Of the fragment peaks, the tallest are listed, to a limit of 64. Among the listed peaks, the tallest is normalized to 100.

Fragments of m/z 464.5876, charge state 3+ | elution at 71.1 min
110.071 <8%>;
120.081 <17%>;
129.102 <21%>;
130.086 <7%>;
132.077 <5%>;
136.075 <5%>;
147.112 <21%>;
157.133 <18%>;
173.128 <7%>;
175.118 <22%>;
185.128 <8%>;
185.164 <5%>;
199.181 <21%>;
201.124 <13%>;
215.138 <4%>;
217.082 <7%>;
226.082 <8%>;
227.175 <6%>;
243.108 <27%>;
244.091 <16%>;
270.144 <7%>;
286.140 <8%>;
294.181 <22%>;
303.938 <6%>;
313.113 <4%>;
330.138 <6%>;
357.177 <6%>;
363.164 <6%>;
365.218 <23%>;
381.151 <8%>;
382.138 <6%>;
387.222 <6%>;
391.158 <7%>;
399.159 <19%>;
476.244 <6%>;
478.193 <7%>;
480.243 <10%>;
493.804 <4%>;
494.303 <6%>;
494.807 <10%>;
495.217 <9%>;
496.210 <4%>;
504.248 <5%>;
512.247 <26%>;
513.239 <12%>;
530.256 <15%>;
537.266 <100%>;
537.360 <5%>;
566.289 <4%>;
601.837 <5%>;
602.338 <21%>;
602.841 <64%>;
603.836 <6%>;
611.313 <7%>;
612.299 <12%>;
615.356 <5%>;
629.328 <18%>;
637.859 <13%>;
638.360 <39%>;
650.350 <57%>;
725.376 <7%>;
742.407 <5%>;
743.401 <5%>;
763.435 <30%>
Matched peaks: 147.112 (y1 +K), 294.181 (y2 +F), 365.218 (y3 +A), 480.243 (y4 +D), 537.266 (y5 +G), 650.350 (y6 +I), 763.435 (y7 +L), 243.108 (b2 +NQ), 330.138 (b3 +S), 530.256 (b5 +SL), 629.328 (b6 +V), 742.407 (b7 +L), 129.102 (y1-18), 130.086 (y1-17), 226.082 (b2-17), 313.113 (b3-17), 399.159 (b4-18), 512.247 (b5-18), 611.313 (b6-18), 612.299 (b6-17), 725.376 (b7-17), 173.128 (internal SL-28), 199.181 (internal LI-28), 201.124 (internal SL), 227.175 (internal LI), 244.091 (internal GDA), 286.140 (internal IGD), 357.177 (internal IGDA), 387.222 (internal SSLV), 391.158 (internal GDAF), 120.081 (immonium F)
Assignment: NQSSLVLIGDAFK (99%)
Modified residues: none; Theoretical neutral mass: 1390.7456 Da; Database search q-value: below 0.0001; From protein: Myomesin 2 (Myom2, Q14BI5); Neutral mass: 1390.741 Da

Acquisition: Sample source (organism): Mus musculus. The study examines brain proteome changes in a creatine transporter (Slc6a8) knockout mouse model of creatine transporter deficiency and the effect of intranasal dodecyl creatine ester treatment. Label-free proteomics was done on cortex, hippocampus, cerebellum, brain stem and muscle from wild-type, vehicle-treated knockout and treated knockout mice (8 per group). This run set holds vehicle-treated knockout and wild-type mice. Protease: trypsin. Fragmentation: HCD; instrument: Q Exactive HF.